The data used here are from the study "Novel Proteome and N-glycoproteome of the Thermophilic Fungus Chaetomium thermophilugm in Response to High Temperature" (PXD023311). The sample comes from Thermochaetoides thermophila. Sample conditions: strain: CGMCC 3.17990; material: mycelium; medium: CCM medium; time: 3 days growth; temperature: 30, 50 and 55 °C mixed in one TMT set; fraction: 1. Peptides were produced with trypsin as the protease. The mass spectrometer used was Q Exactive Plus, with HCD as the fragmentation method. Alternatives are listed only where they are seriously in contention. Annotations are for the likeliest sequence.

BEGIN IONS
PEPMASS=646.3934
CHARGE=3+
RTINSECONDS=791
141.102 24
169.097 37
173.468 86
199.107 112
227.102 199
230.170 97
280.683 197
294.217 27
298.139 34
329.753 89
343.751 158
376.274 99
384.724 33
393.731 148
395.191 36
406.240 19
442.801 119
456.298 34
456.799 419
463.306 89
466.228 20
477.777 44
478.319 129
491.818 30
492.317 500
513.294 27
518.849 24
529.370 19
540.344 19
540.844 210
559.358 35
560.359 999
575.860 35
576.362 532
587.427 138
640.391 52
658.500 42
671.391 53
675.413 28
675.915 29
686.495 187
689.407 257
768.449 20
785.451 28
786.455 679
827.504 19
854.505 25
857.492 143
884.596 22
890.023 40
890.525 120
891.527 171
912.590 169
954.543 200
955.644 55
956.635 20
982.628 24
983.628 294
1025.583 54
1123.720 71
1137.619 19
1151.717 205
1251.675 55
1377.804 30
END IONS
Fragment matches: 141.10: int AP-CO | 169.10: int AP | 199.11: int PE-CO | 227.10: int PE | 230.17: whole tag | 280.68: y3^2 | 294.22: b1^2 | 298.14: int PEA | 343.75: b2^2 | 376.27: y1 | 384.72: y5-H2O^2 | 393.73: y5^2 | 395.19: int PEAP | 456.80: b4^2 | 463.31: y2 | 466.23: int PEAPA | 477.78: y7^2 | 492.32: b5^2 | 513.29: y8^2 | 540.84: b6^2 | 560.36: y3 | 576.36: b7^2 | 587.43: b1 | 640.39: parent-H2O^3 | 658.50: a2 | 671.39: y4-H2O | 686.50: b2 | 689.41: y4 | 768.45: y5-H2O | 786.46: y5 | 857.49: y6 | 884.60: a4 | 912.59: b4 | 954.54: y7 | 983.63: b5 | 1025.58: y8 | 1123.72: a7 | 1151.72: b7 | 1251.68: y10 | 1377.80: b9
First choice: (tmt)-K(tmt)VPEAPAPEPSK(tmt), firm, 99%
Molecular formula: C80[13C]12H152N17[15N]3O24 | Calculated mass: 1936.1602 Da | Precursor error: -0.9 ppm | Bond coverage: 10 of 11 | Stretches of unproven order: P3-E4